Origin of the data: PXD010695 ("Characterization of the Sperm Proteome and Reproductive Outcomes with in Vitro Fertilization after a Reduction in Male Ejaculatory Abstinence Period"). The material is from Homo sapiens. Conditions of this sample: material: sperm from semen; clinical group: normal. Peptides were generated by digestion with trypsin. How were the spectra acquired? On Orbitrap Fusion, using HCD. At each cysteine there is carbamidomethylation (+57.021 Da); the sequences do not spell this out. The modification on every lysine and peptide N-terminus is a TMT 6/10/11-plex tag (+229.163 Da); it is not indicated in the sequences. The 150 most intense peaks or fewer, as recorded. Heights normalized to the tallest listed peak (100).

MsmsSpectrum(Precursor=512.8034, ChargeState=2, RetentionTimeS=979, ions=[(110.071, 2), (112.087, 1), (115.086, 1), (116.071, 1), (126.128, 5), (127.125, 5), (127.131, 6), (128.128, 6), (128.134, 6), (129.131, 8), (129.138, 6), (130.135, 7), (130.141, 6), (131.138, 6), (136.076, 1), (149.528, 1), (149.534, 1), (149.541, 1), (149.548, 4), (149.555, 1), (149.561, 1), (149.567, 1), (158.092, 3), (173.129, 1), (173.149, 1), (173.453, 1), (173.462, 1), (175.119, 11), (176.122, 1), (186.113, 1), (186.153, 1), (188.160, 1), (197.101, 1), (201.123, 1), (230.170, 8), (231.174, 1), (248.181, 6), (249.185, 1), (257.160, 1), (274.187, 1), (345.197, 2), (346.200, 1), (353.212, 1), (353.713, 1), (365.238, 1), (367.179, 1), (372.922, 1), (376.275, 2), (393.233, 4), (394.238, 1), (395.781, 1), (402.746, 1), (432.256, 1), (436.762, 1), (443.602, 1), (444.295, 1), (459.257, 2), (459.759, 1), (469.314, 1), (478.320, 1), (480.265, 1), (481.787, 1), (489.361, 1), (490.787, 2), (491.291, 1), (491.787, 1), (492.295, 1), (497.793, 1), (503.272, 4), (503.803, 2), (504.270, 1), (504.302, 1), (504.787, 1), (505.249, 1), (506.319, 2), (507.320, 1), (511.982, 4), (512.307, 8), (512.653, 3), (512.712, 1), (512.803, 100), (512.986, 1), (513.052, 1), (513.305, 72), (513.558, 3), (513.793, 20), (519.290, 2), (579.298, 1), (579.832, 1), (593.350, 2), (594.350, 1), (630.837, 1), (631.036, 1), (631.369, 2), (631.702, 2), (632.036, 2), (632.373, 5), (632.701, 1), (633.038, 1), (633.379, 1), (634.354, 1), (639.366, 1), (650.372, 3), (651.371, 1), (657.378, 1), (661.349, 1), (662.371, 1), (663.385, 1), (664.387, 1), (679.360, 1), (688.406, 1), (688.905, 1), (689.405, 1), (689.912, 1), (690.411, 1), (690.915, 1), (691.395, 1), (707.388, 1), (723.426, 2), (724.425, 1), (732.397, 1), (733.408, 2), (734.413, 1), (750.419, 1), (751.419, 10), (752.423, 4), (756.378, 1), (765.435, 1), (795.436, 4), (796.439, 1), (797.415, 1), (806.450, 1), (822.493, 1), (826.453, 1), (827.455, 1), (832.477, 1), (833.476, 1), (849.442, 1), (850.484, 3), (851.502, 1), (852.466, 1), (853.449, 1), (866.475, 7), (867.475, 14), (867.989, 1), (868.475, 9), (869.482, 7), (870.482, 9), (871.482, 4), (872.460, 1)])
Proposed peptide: YISGTVR
Certainty: 0.95
Mods: only the fixed ones
Formula: C43[13C]4H78N11[15N]O13
Calculated mass: 1023.5916 Da
Precursor error: +0.6 ppm
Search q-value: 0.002
From protein: Brefeldin A-inhibited guanine nucleotide-exchange protein 1 (ARFGEF1, Q9Y6D6)
Location: 1068-1074
Measured neutral mass: 1023.592 Da
Order not fixed by the main ion series: none
Assigned peaks: 112.087 [imm. R-NH3], 126.128 [reporter ion], 127.125 [reporter ion], 127.131 [reporter ion], 128.128 [reporter ion], 128.134 [reporter ion], 129.131 [reporter ion], 129.138 [reporter ion], 130.135 [reporter ion], 130.141 [reporter ion], 131.138 [reporter ion], 136.076 [imm. Y], 158.092 [y1-NH3], 175.119 [y1], 176.122 [y1 M+1], 230.170 [intact tag], 231.174 [intact tag M+1], 257.160 [y2-NH3], 274.187 [y2], 365.238 [a1], 393.233 [b1], 394.238 [b1 M+1], 432.256 [y4], 478.320 [a2], 503.803 [p-H2O++], 504.302 [p-H2O++ M+1], 506.319 [b2], 507.320 [b2 M+1], 512.803 [p++], 513.305 [p++ M+1], 519.290 [y5], 593.350 [b3], 594.350 [b3 M+1], 632.373 [y6], 633.379 [y6 M+1], 650.372 [b4], 651.371 [b4 M+1], 723.426 [a5], 724.425 [a5 M+1], 733.408 [b5-H2O], 734.413 [b5-H2O M+1], 751.419 [b5], 752.423 [b5 M+1], 822.493 [a6], 832.477 [b6-H2O], 833.476 [b6-H2O M+1], 850.484 [b6]